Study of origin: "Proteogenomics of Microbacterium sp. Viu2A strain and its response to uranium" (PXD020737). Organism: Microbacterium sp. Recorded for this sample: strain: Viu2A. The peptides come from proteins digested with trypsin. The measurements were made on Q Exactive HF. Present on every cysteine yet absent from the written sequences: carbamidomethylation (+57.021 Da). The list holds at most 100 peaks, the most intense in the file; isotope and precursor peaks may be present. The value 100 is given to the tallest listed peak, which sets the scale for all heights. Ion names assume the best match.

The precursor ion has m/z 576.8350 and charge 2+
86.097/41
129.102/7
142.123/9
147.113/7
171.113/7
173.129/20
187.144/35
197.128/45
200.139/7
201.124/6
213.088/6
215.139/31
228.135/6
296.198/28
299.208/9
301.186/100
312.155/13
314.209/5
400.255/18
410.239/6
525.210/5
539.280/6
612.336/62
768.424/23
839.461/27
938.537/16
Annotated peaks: 301.186 (y3), 612.336 (y6), 197.128 (b2-H2O), 86.097 (immonium L/I), 187.144 (a2), 215.139 (b2), 296.198 (b3-H2O), 839.461 (y9), 768.424 (y8), 173.129 (internal-TV-CO), 400.255 (y4), 938.537 (y10), 312.155 (internal-VPD), 171.113 (internal-VA), 147.113 (y1), 129.102 (y1-H2O), 213.088 (internal-PD), 228.135 (internal-VAG), 201.124 (internal-TV), 314.209 (b3)
Proposed peptide: ITVAGVPDVPGK
ID confidence: 99%
Other candidates: nothing close
Calculated monoisotopic mass: 1151.6550 Da
Precursor error: +0.4 ppm
Backbone bonds with an ion: 7 of 11
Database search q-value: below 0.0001
Source protein: Aspartate kinase (NMQ05_13965, A0ACD4B3Z8)
Position in protein: 274-285